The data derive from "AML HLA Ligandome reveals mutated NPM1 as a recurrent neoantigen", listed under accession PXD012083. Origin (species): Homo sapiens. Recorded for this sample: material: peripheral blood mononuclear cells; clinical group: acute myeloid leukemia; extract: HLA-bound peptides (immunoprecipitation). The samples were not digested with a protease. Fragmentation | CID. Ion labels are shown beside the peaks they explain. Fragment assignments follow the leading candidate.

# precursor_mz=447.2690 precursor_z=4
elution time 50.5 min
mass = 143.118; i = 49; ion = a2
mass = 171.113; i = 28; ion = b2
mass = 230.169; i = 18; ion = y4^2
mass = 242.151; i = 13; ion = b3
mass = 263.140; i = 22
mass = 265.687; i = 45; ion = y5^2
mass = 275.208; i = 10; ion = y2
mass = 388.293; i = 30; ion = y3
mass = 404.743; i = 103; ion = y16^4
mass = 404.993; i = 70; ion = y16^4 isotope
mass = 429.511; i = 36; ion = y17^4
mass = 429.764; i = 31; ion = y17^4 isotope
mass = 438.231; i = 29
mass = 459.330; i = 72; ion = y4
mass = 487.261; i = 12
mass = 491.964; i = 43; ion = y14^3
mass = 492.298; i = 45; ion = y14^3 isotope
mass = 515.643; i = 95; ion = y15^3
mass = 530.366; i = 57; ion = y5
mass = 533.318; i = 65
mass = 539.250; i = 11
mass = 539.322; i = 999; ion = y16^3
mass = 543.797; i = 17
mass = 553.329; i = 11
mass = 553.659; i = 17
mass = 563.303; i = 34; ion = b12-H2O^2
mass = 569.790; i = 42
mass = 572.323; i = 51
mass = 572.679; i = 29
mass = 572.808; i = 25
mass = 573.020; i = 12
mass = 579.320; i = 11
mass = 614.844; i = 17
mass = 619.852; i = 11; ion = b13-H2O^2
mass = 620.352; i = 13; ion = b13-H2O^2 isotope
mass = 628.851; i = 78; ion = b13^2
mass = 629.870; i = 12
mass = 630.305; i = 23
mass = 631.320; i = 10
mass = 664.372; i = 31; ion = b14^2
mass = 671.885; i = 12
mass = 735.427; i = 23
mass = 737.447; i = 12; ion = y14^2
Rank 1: AVAASKERSGVSLAALKK (prob. 90%)
Modifications: none
Molecular formula: C77H140N24O24
Theoretical neutral mass: 1785.0472 Da
Precursor mass error: -0.2 ppm
Measured neutral mass: 1785.047 Da